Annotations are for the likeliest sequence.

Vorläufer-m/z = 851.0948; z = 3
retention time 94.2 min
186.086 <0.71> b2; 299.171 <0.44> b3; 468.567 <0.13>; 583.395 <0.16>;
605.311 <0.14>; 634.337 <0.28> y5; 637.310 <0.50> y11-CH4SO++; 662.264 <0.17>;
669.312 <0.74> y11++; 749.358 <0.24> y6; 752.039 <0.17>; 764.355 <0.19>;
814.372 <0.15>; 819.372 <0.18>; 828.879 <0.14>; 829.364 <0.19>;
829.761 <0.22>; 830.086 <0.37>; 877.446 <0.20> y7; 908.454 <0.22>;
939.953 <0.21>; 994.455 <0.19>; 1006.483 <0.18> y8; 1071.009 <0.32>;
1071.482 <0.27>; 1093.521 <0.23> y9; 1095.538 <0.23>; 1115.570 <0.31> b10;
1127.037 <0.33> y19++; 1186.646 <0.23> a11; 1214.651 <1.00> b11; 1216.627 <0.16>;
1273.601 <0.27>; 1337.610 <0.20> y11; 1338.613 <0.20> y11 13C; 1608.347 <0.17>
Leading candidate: GQILFDGRDLVPM(ox)SEKDMQSIR - probable, 90%
Elemental formula: C108H179N31O36S2; Intensity explained: 58%; Protein's organism: Bacillus atrophaeus; Observed mass: 2550.263 Da

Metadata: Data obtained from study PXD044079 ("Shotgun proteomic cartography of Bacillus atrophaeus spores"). Organism of origin: Bacillus atrophaeus ATCC 9372. Proteolysis was carried out with trypsin. Instrument = Q Exactive HF.